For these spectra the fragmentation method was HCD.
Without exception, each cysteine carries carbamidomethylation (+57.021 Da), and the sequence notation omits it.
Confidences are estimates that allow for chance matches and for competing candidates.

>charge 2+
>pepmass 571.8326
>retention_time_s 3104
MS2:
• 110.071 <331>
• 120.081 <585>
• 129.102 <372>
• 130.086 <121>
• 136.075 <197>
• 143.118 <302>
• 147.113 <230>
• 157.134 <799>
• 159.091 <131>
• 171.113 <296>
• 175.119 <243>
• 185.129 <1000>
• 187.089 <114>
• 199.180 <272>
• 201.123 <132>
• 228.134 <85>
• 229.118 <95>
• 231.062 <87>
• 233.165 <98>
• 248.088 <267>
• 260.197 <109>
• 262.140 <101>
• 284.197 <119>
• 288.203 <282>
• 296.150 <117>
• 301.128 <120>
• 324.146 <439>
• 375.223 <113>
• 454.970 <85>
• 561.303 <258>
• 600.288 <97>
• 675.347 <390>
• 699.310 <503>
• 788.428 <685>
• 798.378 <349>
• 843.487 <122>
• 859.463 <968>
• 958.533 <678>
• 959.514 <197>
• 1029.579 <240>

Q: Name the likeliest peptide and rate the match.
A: LAVALNWDIK
How sure: confident, 99%
Other contenders: nothing close

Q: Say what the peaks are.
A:
147.11 → y(1)
260.20 → y(2)
375.22 → y(3)
561.30 → y(4)
675.35 → y(5)
788.43 → y(6)
859.46 → y(7)
958.53 → y(8)
1029.58 → y(9)
185.13 → b(2)
284.20 → b(3)
129.10 → y(1)-H2O
130.09 → y(1)-NH3
157.13 → a(2)
143.12 → AV-CO internal
171.11 → AV internal
201.12 → DI-CO internal
228.13 → LN internal
229.12 → DI internal
301.13 → NW internal
159.09 → immonium W

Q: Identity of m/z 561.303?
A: m/z 561.303 is assigned as y(4), that is, the last 4 residues (WDIK), charge 1+.

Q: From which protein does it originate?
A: DNA fragmentation factor subunit alpha (DFFA, O00273), residues 271 to 280.

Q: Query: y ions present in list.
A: y1, y2, y3, y4, y5, y6, y7, y8 and y9.

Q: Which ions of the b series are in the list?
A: b2 and b3.